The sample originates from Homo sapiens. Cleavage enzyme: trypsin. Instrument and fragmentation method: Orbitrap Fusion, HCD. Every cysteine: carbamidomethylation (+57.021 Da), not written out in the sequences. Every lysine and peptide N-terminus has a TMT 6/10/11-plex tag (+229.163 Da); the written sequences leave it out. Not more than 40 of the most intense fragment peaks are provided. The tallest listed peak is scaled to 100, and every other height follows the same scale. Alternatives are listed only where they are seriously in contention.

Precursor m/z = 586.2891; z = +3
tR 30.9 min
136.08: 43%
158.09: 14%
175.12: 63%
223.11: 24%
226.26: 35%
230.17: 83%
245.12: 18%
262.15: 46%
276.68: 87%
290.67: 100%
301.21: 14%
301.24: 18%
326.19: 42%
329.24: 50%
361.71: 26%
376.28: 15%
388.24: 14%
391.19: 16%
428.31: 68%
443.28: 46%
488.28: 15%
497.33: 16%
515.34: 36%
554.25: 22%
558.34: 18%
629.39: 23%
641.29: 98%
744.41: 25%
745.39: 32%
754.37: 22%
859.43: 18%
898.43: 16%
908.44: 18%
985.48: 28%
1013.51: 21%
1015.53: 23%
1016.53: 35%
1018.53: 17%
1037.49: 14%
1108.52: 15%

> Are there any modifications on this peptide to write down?
Nope.

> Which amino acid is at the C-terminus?
Arginine, i.e. R.

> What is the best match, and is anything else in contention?
VVSNDDGSISYESR
Confidence: confident, 99%

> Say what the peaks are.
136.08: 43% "Imm-Y"
158.09: 14% "y1-NH3"
175.12: 63% "y1"
223.11: 24% "?"
226.26: 35% "?"
230.17: 83% "intact tag"
245.12: 18% "y2-NH3"
262.15: 46% "y2"
276.68: 87% "?"
290.67: 100% "?"
301.21: 14% "?"
301.24: 18% "a1"
326.19: 42% "?"
329.24: 50% "b1"
361.71: 26% "?"
376.28: 15% "?"
388.24: 14% "?"
391.19: 16% "y3"
428.31: 68% "b2"
443.28: 46% "?"
488.28: 15% "?"
497.33: 16% "b3-H2O"
515.34: 36% "b3"
554.25: 22% "y4"
558.34: 18% "?"
629.39: 23% "b4"
641.29: 98% "y5"
744.41: 25% "b5"
745.39: 32% "?"
754.37: 22% "y6"
859.43: 18% "b6"
898.43: 16% "y8"
908.44: 18% "?"
985.48: 28% "b8-H2O"
1013.51: 21% "?"
1015.53: 23% "?"
1016.53: 35% "?"
1018.53: 17% "?"
1037.49: 14% "?"
1108.52: 15% "?"

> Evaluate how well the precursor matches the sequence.
The deviation from the calculated m/z of 586.2899 is -1.3 ppm.

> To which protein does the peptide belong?
Protein strawberry notch homolog 1 (SBNO1, A3KN83), residues 897 to 910.

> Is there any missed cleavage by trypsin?
None were missed.